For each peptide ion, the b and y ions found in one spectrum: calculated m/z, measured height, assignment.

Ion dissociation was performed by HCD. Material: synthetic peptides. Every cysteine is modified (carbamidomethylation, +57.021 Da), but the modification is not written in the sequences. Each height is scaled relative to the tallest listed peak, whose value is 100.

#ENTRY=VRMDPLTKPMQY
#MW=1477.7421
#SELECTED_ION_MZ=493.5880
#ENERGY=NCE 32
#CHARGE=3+
104.051|3[M immonium]  182.081|54[y1]  251.626|11[b4^2+]  256.177|4[b2]
300.152|8[b5^2+]  310.140|4[y2]  356.694|3[b6^2+]  502.244|100[b4]
519.792|6[b9^2+]  538.233|17[y4]  585.312|4[b10^2+]  599.297|62[b5]
666.328|4[y5]  712.381|15[b6]  767.376|14[y6]  813.429|12[b7]
941.524|8[b8]
END

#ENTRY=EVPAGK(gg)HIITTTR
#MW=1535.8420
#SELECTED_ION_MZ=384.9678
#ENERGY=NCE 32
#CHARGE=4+
175.119|20[y1]  229.118|7[b2]  276.167|13[y2]  361.880|1[y8^3+]
377.214|27[y3]  421.248|14[y7^2+]  436.918|16[y11^3+]  478.262|100[y4]
542.317|11[y8^2+]  570.828|12[y9^2+]  591.346|98[y5]  606.346|33[y10^2+]
704.430|34[y6]  841.489|21[y7]
END

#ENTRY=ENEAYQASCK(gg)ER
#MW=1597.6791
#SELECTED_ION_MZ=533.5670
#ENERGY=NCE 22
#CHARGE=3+
175.119|2[y1]  244.093|6[b2]  273.653|3[y3^2+]  304.162|3[y2]
353.669|6[y4^2+]  373.135|2[b3]  397.185|23[y5^2+]  432.703|28[y6^2+]
496.733|32[y7^2+]  546.299|6[y3]  578.264|100[y8^2+]  607.236|2[b5]
613.783|46[y9^2+]  678.304|29[y10^2+]  706.330|11[y4]  735.326|6[y11^2+]
793.362|15[y5]  864.399|14[y6]  992.458|2[y7]
END

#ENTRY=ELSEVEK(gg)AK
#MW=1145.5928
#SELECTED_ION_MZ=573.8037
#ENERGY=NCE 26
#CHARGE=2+
147.113|8[y1]  218.150|13[y2]  243.134|31[b2]  330.166|6[b3]
344.703|3[y5^2+]  409.224|2[y6^2+]  452.740|30[y7^2+]  459.209|6[b4]
460.288|27[y3]  509.282|8[y8^2+]  558.277|3[b5]  589.330|81[y4]
687.320|3[b6]  688.399|64[y5]  817.441|26[y6]  904.473|100[y7]
929.457|1[b7]  1000.495|2[b8]  1017.557|1[y8]
END

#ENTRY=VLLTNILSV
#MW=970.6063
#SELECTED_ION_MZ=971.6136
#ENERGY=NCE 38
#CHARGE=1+
205.118|6[y2]  213.160|100[b2]  326.244|27[b3]  427.292|7[b4]
541.334|14[b5]  654.419|10[b6]
END

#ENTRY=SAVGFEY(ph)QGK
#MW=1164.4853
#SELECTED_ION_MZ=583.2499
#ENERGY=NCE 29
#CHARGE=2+
159.076|21[b2]  204.134|3[y2]  258.145|9[b3]  315.166|5[b4]
332.193|3[y3]  426.170|10[y6^2+]  454.681|3[y7^2+]  504.215|23[y8^2+]
575.223|12[y4]  704.265|20[y5]  851.333|22[y6]  908.355|100[y7]
1007.423|15[y8]
END